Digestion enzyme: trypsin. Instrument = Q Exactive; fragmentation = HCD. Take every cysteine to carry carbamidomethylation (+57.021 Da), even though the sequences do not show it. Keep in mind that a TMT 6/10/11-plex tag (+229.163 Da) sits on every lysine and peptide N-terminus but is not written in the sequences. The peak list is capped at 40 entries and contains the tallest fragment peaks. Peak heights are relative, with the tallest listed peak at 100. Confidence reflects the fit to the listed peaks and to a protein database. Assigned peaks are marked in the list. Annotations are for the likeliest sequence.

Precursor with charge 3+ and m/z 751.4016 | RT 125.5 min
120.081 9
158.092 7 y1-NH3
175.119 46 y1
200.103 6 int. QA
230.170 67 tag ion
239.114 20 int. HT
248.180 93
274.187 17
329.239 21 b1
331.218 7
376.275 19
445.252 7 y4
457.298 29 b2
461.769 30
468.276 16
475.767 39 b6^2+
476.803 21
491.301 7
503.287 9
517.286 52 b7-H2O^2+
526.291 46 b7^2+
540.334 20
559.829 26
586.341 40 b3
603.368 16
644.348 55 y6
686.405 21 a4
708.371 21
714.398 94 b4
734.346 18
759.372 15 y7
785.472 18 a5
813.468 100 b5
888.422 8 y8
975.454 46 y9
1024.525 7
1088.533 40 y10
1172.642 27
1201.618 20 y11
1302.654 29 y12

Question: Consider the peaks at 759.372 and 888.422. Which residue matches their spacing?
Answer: The spacing of 129.050 matches glutamine (Q) with deamidation, whose residue mass is 129.043.

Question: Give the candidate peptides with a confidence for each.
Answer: VQEQVHTLLSQ[Deamidated]DQAQAAR
Conf.: 0.99

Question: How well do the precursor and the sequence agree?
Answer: The error is +3.1 ppm relative to the theoretical m/z of 751.3993.

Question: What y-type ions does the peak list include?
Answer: y1, y4, y6, y7, y8, y9, y10, y11 and y12.